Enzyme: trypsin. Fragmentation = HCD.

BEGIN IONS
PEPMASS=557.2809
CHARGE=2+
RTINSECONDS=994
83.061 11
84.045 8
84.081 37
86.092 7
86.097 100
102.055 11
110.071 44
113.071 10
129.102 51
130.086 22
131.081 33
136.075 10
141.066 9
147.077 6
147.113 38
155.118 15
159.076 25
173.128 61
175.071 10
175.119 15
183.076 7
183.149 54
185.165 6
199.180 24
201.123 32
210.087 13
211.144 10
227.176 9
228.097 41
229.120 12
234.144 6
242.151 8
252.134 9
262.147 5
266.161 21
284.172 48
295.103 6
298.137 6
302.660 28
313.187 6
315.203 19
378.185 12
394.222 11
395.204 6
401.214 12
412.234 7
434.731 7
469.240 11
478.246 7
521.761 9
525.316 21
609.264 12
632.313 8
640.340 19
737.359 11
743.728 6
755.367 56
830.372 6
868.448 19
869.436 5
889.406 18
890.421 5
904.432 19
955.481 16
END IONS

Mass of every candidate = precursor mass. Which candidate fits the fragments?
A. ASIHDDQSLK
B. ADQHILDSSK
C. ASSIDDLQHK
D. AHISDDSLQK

C, ASSIDDLQHK. The number of matched b and y ions is 5 for A, 3 for B, 13 for C and 2 for D.

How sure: high
Annotated peaks: 84.045 (Q-17 immonium) | 84.081 (K-17 immonium) | 86.097 (L/I immonium) | 110.071 (H immonium) | 129.102 (y1-18) | 130.086 (y1-17) | 131.081 (a2) | 141.066 (b2-18) | 147.077 (int SS-28) | 147.113 (y1) | 159.076 (b2) | 173.128 (int SI-28) | 175.071 (int SS) | 201.123 (int SI) | 228.097 (b3-18) | 229.120 (int ID) | 242.151 (int LQ) | 266.161 (y2-18) | 284.172 (y2) | 378.185 (y6(2+)) | 394.222 (y3-18) | 395.204 (y3-17) | 412.234 (y3) | 434.731 (y7(2+)) | 469.240 (y8-18(2+)) | 478.246 (y8(2+)) | 521.761 (y9(2+)) | 525.316 (y4) | 640.340 (y5) | 737.359 (y6-18) | 755.367 (y6) | 868.448 (y7) | 955.481 (y8)